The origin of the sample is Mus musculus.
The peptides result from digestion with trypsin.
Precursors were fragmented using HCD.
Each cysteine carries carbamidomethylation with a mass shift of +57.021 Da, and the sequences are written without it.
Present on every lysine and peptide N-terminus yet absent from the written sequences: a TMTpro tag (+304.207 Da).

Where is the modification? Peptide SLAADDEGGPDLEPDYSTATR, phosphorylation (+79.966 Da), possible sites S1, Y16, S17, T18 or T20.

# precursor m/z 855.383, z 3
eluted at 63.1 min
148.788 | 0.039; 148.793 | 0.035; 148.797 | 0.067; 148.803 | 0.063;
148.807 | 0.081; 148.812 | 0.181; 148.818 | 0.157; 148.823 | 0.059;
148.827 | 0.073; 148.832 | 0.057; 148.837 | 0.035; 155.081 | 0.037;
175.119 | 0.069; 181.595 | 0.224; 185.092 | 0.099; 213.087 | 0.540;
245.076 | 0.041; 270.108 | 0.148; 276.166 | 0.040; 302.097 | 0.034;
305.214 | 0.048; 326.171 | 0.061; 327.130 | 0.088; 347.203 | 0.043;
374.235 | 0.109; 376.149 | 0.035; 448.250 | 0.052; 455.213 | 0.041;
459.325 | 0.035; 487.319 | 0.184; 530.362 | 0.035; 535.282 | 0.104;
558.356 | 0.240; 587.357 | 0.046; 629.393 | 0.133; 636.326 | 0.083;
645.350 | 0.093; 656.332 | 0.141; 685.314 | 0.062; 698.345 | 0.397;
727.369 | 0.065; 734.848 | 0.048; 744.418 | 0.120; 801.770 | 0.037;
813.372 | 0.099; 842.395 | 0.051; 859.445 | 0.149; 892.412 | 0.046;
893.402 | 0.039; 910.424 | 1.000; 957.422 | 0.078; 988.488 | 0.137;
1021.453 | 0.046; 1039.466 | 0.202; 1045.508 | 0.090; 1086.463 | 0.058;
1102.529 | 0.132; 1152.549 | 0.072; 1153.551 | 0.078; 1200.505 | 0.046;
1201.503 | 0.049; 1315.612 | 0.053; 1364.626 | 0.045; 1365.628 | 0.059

Modified at S1: S[+79.9663]LAADDEGGPDLEPDYSTATR. S1, not Y16, is consistent with y6 at 698.345, y8 at 910.424 and y9 at 1039.466. Modification at S1 explains y6 at 698.345, y8 at 910.424 and y9 at 1039.466; modification at S17 does not. Take y6 at 698.345, y8 at 910.424 and y9 at 1039.466: this evidence fits S1 and not T18.

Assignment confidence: 99%
Ions assigned: 175.119 y1; 276.166 y2; 347.203 y3; 448.250 y4; 535.282 y5; 698.345 y6; 813.372 y7; 910.424 y8; 1039.466 y9; 1152.549 y10; 1364.626 y12; 656.332 b3; 727.369 b4; 842.395 b5; 957.422 b6; 1086.463 b7; 1200.505 b9; 892.412 y8-H2O; 893.402 y8-NH3; 1021.453 y9-H2O; 487.319 b2-H3PO4; 558.356 b3-H3PO4; 629.393 b4-H3PO4; 744.418 b5-H3PO4; 859.445 b6-H3PO4; 988.488 b7-H3PO4; 1045.508 b8-H3PO4; 1102.529 b9-H3PO4; 155.081 int. GP; 185.092 int. PD-CO; 213.087 int. PD; 245.076 int. DE; 270.108 int. GPD; 302.097 int. ADD; 326.171 int. PDL; 327.130 int. GGPD; 376.149 int. PDY; 455.213 int. PDLE; 305.214 tag ion; 1153.551 y10 isotope; 1201.503 b9 isotope; 1365.628 y12 isotope